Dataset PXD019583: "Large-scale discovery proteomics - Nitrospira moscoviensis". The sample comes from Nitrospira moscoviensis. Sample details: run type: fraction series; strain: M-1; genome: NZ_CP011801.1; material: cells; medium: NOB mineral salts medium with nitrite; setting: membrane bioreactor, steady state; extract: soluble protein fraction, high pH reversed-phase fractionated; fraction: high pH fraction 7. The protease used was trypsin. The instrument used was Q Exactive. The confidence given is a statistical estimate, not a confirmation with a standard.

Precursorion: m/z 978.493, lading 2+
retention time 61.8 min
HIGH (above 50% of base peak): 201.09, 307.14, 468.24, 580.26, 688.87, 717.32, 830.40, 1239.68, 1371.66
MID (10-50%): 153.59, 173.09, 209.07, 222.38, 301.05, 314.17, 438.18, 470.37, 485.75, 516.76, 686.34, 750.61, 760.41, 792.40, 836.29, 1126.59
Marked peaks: 307.14 (y2) | 438.18 (y3) | 580.26 (y5) | 717.32 (y6) | 830.40 (y7) | 1371.66 (y11) | 686.34 (y11^2) | 201.09 (b2) | 314.17 (b3) | 1126.59 (b10) | 1239.68 (b11) | 688.87 (b12^2) | 468.24 (b5-H2O) | 173.09 (a2)
Suggested sequence: AELTAVHQYLLHAAMC(+57.02)K
Estimated confidence: 0.99
PTMs: carbamidomethylation on C16; Elemental formula: C86H138N24O24S2; Explained intensity: 71%; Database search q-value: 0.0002; Neutral mass: 1954.971 Da; Stretches of unproven order: A1-E2, T4-V6, H7-L10, C16-K17